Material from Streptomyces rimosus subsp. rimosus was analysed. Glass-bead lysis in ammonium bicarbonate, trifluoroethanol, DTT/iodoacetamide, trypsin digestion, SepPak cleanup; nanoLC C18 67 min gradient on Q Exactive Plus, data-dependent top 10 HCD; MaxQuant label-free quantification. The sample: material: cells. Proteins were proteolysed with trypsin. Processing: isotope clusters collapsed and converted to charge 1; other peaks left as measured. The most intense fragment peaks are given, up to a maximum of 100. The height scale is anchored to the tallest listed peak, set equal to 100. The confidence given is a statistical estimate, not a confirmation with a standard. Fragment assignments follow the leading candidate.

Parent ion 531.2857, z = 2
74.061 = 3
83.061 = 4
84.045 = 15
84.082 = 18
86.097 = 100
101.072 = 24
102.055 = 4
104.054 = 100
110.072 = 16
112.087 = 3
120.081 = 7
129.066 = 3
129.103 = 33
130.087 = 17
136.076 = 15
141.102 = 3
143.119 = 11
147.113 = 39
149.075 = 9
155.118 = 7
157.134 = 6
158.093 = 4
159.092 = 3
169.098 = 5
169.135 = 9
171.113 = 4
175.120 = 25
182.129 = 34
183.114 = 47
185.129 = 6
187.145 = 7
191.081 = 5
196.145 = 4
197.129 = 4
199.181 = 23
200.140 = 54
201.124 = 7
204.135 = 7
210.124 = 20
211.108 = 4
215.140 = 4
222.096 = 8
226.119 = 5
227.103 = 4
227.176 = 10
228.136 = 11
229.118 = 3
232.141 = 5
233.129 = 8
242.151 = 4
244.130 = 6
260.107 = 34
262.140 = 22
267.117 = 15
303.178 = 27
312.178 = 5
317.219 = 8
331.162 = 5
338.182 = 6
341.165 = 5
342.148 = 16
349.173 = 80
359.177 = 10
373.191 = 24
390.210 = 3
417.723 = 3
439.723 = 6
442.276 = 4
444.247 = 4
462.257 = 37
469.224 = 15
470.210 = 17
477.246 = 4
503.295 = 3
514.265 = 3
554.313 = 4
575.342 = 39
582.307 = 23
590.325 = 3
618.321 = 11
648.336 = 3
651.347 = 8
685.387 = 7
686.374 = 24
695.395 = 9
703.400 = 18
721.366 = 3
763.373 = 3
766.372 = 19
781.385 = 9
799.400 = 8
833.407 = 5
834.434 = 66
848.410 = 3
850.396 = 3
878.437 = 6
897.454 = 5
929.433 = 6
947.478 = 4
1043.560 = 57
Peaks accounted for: 147.113 y1 +K, 262.140 y2 +D, 349.173 y3 +S, 462.257 y4 +I, 575.342 y5 +L, 703.400 y6 +Q, 834.434 y7 +M, 417.723 y7++, 228.136 b2 +QV, 359.177 b3 +M, 129.103 y1-H2O, 130.087 y1-NH3, 244.130 y2-H2O, 331.162 y3-H2O, 444.247 y4-H2O, 685.387 y6-H2O, 686.374 y6-NH3, 210.124 b2-H2O, 211.108 b2-NH3, 341.165 b3-H2O, 342.148 b3-NH3, 469.224 b4-H2O, 470.210 b4-NH3, 582.307 b5-H2O, 695.395 b6-H2O, 897.454 b8-H2O, 101.072 a1, 200.140 a2, 183.114 internal IS-H2O, 199.181 internal LI-CO, 201.124 internal IS, 227.176 internal LI, 242.151 internal QL, 260.107 internal MQ, 373.191 internal MQL, 84.045 Q-NH3 immonium, 84.082 K-NH3 immonium, 86.097 L/I immonium, 104.054 M immonium
Best candidate: QVMQLISDK (99%)
Mods: none; Molecular formula: C45H80N12O15S; Calculated mass: 1060.5587 Da; Precursor mass error: -1.7 ppm; Cleavages seen: 7 of 8; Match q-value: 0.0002; Protein: Large ribosomal subunit protein bL17 (rplQ, A0ABY3Z470); Protein positions: 65-73; Organism: Streptomyces rimosus; Residues whose order the peaks leave open: Q1-V2